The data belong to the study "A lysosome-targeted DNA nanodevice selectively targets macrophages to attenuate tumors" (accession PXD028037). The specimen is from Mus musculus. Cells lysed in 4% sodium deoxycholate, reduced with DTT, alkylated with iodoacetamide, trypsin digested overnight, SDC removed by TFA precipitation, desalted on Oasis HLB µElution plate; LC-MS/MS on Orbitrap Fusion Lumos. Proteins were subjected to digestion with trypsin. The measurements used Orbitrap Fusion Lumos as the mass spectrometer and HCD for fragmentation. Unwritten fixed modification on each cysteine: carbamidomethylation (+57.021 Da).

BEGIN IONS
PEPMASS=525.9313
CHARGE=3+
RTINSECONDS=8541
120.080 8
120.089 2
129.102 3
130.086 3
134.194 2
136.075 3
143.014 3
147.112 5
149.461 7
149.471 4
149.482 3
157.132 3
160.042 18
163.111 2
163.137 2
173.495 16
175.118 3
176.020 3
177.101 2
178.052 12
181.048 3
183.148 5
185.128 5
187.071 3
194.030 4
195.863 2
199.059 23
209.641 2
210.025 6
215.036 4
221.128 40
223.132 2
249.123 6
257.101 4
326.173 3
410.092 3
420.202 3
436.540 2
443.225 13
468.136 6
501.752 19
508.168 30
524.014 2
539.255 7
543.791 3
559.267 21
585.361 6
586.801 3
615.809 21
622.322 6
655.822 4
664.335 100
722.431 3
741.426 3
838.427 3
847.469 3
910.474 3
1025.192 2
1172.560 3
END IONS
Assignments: none
Possible sequences: not identified